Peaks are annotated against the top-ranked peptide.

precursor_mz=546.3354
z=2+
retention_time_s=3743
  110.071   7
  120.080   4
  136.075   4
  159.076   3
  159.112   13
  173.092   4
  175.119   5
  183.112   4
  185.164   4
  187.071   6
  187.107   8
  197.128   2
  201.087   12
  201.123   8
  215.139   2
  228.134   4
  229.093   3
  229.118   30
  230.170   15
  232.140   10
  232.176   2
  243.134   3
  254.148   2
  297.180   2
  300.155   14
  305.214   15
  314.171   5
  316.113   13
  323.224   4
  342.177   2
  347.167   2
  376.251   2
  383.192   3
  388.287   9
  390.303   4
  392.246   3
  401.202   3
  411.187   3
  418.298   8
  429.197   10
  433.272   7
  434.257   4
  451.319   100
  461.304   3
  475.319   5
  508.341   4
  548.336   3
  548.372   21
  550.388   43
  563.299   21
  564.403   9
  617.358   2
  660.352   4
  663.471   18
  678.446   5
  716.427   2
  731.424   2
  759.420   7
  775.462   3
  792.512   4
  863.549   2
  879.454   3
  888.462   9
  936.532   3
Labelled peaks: 159.076 is internal DA-CO, 173.092 is internal AE-CO, 187.071 is internal DA, 201.087 is internal AE, 201.123 is a2, 215.139 is internal EL-CO, 229.118 is b2, 243.134 is internal EL, 300.155 is b3, 305.214 is cleaved tag, 314.171 is internal AEL, 316.113 is internal DAE, 401.202 is a4, 411.187 is b4-H2O, 429.197 is b4, 451.319 is y1, 550.388 is y2, 663.471 is y3, 792.512 is y4, 863.549 is y5
Potential peptides:
  LDAELVK(tmtpro), confident, 98%
Mods: a TMTpro tag on K7 | Theoretical neutral mass: 1090.6559 Da | Backbone bonds with an ion: 5 of 6 | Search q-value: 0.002 | Taxon: Mus musculus | Residues whose order the peaks leave open: L1-D2

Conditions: In terms of species, the sample is from Mus musculus. Sample conditions: material: chondrocytes; extract: total protein (unenriched); fraction: 04. Protease for the digest: trypsin. The instrument used was Orbitrap Fusion Lumos.